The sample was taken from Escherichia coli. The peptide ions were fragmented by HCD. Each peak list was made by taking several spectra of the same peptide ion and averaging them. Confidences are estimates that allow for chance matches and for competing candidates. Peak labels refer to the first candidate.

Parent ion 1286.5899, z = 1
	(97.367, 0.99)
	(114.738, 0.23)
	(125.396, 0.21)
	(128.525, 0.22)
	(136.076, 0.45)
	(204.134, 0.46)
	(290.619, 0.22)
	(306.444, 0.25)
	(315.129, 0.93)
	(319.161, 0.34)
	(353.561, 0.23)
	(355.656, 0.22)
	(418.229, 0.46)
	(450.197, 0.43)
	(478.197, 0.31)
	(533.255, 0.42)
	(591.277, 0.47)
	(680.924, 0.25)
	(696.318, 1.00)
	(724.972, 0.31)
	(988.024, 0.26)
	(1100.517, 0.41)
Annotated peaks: y2 204.134; y3 319.161; y4 418.229; y5 533.255; y6 696.318; y10 1100.517; b4 315.129; b5 478.197; b6 591.277; a5 450.197; Y immonium 136.076
Matches:
1) ADGAYLYDVDGK (prob. 0.99)
Modified residues: none; Elemental formula: C57H83N13O21; Theoretical neutral mass: 1285.5826 Da; Explained intensity: 63%; Protein's organism: Escherichia coli; Residues whose order the peaks leave open: A1-D2, G3-A4, G11-K12